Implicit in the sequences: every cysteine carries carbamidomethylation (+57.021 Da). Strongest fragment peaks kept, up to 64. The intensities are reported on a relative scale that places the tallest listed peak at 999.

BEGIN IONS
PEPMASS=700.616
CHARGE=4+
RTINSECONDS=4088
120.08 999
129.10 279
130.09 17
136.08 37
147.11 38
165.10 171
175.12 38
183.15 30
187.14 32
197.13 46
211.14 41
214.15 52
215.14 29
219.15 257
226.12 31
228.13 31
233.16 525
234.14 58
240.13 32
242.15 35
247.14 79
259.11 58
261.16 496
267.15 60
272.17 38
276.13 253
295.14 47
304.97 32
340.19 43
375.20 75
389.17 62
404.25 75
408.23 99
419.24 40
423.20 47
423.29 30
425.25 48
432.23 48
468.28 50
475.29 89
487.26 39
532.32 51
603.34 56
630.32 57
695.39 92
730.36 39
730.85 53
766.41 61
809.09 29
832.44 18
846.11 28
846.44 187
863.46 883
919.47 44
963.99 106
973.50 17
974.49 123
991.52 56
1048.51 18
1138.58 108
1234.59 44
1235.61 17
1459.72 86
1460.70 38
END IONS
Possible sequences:
- FVQLEGAKPLEKPQWESHYLFPR: 0.99
Modifications: none; Chemical formula: C133H195N33O34; Monoisotopic mass: 2798.4544 Da; Intensity explained: 33%; Bonds covered: 13 of 22; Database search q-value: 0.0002; Protein: Nucleolar complex protein 4 homolog (Noc4l, Q8BHY2); Order not fixed by the main ion series: F1-V2, L4-K8, P9-K12, P13-Q14
Fragment ions: [(120.08, "imm F"), (219.15, "a2"), (963.99, "y15++"), (695.39, "y5"), (1459.72, "y11"), (247.14, "b2"), (375.20, "b3"), (730.85, "y11++ isotope"), (532.32, "y4"), (468.28, "internal KPLE"), (919.47, "y7"), (1234.59, "y9"), (340.19, "internal PLE"), (419.24, "y3"), (730.36, "y11++"), (272.17, "y2"), (175.12, "y1"), (136.08, "imm Y"), (809.09, "y20+++"), (1048.51, "y8"), (832.44, "y6")]
Likely also present: LFFQPYQAGLSK [z=2] - y1 147.11, y2 234.14, b2 261.16, y4 404.25, b3 408.23, y5 475.29, y6 603.34, y7 766.41, y8 863.46, y9 991.52, y10 1138.58

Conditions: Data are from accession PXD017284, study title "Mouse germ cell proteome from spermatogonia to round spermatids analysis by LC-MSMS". The specimen is from Mus musculus. Experimental condition: material: male germ cells; fraction: fraction 5. The protease here was trypsin. Instrument = Q Exactive HF; fragmentation = HCD.